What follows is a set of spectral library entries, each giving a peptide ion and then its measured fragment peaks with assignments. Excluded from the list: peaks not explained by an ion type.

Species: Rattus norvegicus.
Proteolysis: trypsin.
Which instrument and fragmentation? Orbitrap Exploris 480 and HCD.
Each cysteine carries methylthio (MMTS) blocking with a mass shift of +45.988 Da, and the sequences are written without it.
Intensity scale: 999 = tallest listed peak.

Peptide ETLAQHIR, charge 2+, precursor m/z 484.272
peak_mz: 110.0713 rel: 453 assignment: H immonium
peak_mz: 175.1189 rel: 394 assignment: y1
peak_mz: 187.1436 rel: 96 assignment: int(TL-CO)
peak_mz: 203.1025 rel: 227 assignment: a2
peak_mz: 213.0867 rel: 255 assignment: b2-H2O
peak_mz: 215.1382 rel: 50 assignment: int(TL)
peak_mz: 231.0975 rel: 197 assignment: b2
peak_mz: 268.6514 rel: 54 assignment: y4-NH3 2+
peak_mz: 288.2031 rel: 188 assignment: y2
peak_mz: 312.6826 rel: 231 assignment: y5 2+
peak_mz: 326.1707 rel: 230 assignment: b3-H2O
peak_mz: 344.1801 rel: 59 assignment: b3
peak_mz: 369.2253 rel: 329 assignment: y6 2+
peak_mz: 419.7466 rel: 132 assignment: y7 2+
peak_mz: 425.2615 rel: 420 assignment: y3
peak_mz: 475.2657 rel: 665 assignment: p-H2O 2+
peak_mz: 536.2932 rel: 93 assignment: y4-NH3
peak_mz: 553.3208 rel: 522 assignment: y4
peak_mz: 607.3300 rel: 113 assignment: y5-NH3
peak_mz: 624.3574 rel: 999 assignment: y5
peak_mz: 720.4214 rel: 53 assignment: y6-NH3
peak_mz: 737.4401 rel: 597 assignment: y6
peak_mz: 838.4862 rel: 58 assignment: y7
Confidence in the match: high, 99%

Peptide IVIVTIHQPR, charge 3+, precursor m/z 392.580
peak_mz: 110.0711 rel: 90 assignment: H immonium
peak_mz: 173.1284 rel: 33 assignment: int(VT-CO)
peak_mz: 175.1189 rel: 68 assignment: y1
peak_mz: 185.1646 rel: 999 assignment: a2
peak_mz: 187.1446 rel: 73 assignment: int(TI-CO)
peak_mz: 197.1284 rel: 18 assignment: int(TI-H2O)
peak_mz: 201.1235 rel: 44 assignment: int(VT)
peak_mz: 213.1594 rel: 404 assignment: b2
peak_mz: 215.1391 rel: 24 assignment: int(TI)
peak_mz: 266.1267 rel: 25 assignment: int(HQ)
peak_mz: 269.1479 rel: 206 assignment: y4 2+
peak_mz: 272.1719 rel: 113 assignment: y2
peak_mz: 284.1691 rel: 16 assignment: y7 3+
peak_mz: 296.1982 rel: 58 assignment: int(IVT-H2O)
peak_mz: 314.2074 rel: 71 assignment: int(IVT)
peak_mz: 325.6896 rel: 55 assignment: y5 2+
peak_mz: 352.1981 rel: 27 assignment: int(TIH)
peak_mz: 367.2106 rel: 16 assignment: y6-H2O 2+
peak_mz: 376.2135 rel: 220 assignment: y6 2+
peak_mz: 382.2203 rel: 17 assignment: y3-H2O
peak_mz: 383.2007 rel: 29 assignment: y3-NH3
peak_mz: 400.2299 rel: 107 assignment: y3
peak_mz: 416.7446 rel: 29 assignment: y7-H2O 2+
peak_mz: 417.2351 rel: 19 assignment: y7-NH3 2+
peak_mz: 425.7485 rel: 262 assignment: y7 2+
peak_mz: 473.2872 rel: 19 assignment: y8-H2O 2+
peak_mz: 482.2898 rel: 201 assignment: y8 2+
peak_mz: 531.8284 rel: 48 assignment: y9 2+
peak_mz: 537.2886 rel: 413 assignment: y4
peak_mz: 650.3739 rel: 127 assignment: y5
peak_mz: 733.4113 rel: 17 assignment: y6-H2O
peak_mz: 751.4195 rel: 585 assignment: y6
peak_mz: 850.4877 rel: 243 assignment: y7
Confidence in the match: high, 99%

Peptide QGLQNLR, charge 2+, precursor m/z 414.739
peak_mz: 112.0865 rel: 20 assignment: R-NH3 immonium
peak_mz: 143.1182 rel: 43 assignment: int(GL-CO)
peak_mz: 158.0922 rel: 53 assignment: a2
peak_mz: 168.0766 rel: 82 assignment: b2-H2O
peak_mz: 169.0607 rel: 60 assignment: b2-NH3
peak_mz: 171.1129 rel: 22 assignment: int(GL)
peak_mz: 175.1190 rel: 196 assignment: y1
peak_mz: 186.0874 rel: 56 assignment: b2
peak_mz: 242.1495 rel: 34 assignment: int(LQ)
peak_mz: 265.6552 rel: 30 assignment: y4 2+
peak_mz: 281.1602 rel: 22 assignment: b3-H2O
peak_mz: 282.1448 rel: 81 assignment: b3-NH3
peak_mz: 288.2030 rel: 135 assignment: y2
peak_mz: 299.1711 rel: 79 assignment: b3
peak_mz: 313.6837 rel: 33 assignment: y5-NH3 2+
peak_mz: 322.1977 rel: 35 assignment: y5 2+
peak_mz: 385.2196 rel: 39 assignment: y3-NH3
peak_mz: 402.2457 rel: 330 assignment: y3
peak_mz: 405.7323 rel: 999 assignment: p-H2O 2+
peak_mz: 409.2193 rel: 21 assignment: b4-H2O
peak_mz: 410.2032 rel: 31 assignment: b4-NH3
peak_mz: 513.2787 rel: 249 assignment: y4-NH3
peak_mz: 523.2629 rel: 33 assignment: b5-H2O
peak_mz: 530.3049 rel: 348 assignment: y4
peak_mz: 541.2762 rel: 61 assignment: b5
peak_mz: 636.3441 rel: 22 assignment: b6-H2O
peak_mz: 643.3898 rel: 131 assignment: y5
peak_mz: 700.4102 rel: 181 assignment: y6
Confidence in the match: high, 99%

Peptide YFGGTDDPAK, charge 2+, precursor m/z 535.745
peak_mz: 120.0808 rel: 327 assignment: F immonium
peak_mz: 129.1023 rel: 29 assignment: y1-H2O
peak_mz: 130.0865 rel: 11 assignment: y1-NH3
peak_mz: 136.0757 rel: 999 assignment: Y immonium
peak_mz: 147.1127 rel: 56 assignment: y1
peak_mz: 169.0974 rel: 18 assignment: int(PA)
peak_mz: 205.0968 rel: 22 assignment: int(FG)
peak_mz: 218.1493 rel: 23 assignment: y2
peak_mz: 283.1440 rel: 698 assignment: a2
peak_mz: 297.1928 rel: 18 assignment: y3-H2O
peak_mz: 311.1389 rel: 96 assignment: b2
peak_mz: 315.2023 rel: 425 assignment: y3
peak_mz: 368.1602 rel: 19 assignment: b3
peak_mz: 430.2293 rel: 65 assignment: y4
peak_mz: 454.2097 rel: 15 assignment: y9 2+
peak_mz: 545.2584 rel: 30 assignment: y5
peak_mz: 646.3054 rel: 31 assignment: y6
peak_mz: 703.3249 rel: 95 assignment: y7
peak_mz: 742.3354 rel: 52 assignment: y8-H2O
peak_mz: 760.3463 rel: 952 assignment: y8
peak_mz: 889.4016 rel: 13 assignment: y9-H2O
peak_mz: 907.4145 rel: 233 assignment: y9
Confidence in the match: high, 99%